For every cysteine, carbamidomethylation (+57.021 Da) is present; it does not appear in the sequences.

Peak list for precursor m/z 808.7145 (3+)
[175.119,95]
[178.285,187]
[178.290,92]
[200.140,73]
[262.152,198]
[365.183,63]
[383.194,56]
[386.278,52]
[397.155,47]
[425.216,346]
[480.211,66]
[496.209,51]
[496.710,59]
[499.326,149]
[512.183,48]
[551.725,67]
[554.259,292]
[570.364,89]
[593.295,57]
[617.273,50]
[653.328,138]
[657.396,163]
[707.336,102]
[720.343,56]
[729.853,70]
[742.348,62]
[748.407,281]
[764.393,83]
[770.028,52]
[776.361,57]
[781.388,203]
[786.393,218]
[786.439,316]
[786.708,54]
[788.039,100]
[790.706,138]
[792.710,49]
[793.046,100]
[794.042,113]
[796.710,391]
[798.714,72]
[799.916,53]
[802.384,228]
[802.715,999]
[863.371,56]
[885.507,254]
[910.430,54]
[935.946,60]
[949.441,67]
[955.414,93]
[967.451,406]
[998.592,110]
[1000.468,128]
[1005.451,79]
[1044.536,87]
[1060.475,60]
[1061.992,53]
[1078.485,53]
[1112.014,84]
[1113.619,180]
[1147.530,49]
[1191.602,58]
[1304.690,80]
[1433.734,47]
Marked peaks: 175.12 is y1, 262.15 is y2, 425.22 is y3, 554.26 is y4, 653.33 is y5, 781.39 is y6, 496.21 is y8(2+), 617.27 is y10(2+), 200.14 is b2, 1044.54 is b11, 1191.60 is b12, 1304.69 is b13, 1433.73 is b14, 935.95 is b18(2+), 1000.47 is b19(2+), 551.73 is y9-H2O(2+), 802.72 is p-H2O(3+), 496.71 is y8(2+) isotope
Top candidate: KATIVNAGSSDFLEGEQVEYSR plus an aluminium ion in place of three protons (+23.958 Da), site not determined - highly likely
Neutral mass: 2423.122 Da

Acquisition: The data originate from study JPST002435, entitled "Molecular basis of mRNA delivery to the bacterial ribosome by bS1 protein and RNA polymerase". Sample source (organism): Escherichia coli. Experimental condition: fraction: peptide SEC fraction 10. Proteolysis: trypsin. Recorded with HCD fragmentation (instrument: Orbitrap Fusion Lumos).